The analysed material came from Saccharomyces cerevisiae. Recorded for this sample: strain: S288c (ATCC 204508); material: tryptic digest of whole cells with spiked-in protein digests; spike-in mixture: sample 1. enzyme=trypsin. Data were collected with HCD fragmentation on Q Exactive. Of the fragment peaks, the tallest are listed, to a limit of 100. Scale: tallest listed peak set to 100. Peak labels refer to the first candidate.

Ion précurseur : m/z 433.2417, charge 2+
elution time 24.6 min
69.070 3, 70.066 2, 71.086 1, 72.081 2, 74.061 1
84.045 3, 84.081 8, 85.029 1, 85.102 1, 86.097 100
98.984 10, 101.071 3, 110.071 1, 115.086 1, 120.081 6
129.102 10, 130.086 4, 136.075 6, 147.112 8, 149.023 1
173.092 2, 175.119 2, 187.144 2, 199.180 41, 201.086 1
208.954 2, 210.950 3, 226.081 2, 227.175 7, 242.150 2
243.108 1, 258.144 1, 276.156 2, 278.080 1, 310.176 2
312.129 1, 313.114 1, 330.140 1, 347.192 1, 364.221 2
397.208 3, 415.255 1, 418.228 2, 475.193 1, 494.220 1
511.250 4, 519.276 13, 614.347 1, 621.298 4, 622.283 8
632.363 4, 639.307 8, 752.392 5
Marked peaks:
147.112 y1 +K
310.176 y2 +Y
397.208 y3 +S
511.250 y4 +N
639.307 y5 +Q
752.392 y6 +I
227.175 b2 +II
129.102 y1-18
130.086 y1-17
494.220 y4-17
621.298 y5-18
622.283 y5-17
199.180 a2
242.150 int. IQ
243.108 int. QN
312.129 int. QNS-18
330.140 int. QNS
84.045 immonium Q-17
84.081 immonium K-17
86.097 immonium L/I
101.071 immonium Q
136.075 immonium Y
Interpretation: IIQNSYK, probability 99%
Modifications: none; Precursor mass error: -1.9 ppm; Explained intensity: 75%; Cleavages seen: 6 of 6; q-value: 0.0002; Source protein: Myosin tail region-interacting protein MTI1 (BBC1, P47068); Residues whose order the peaks leave open: none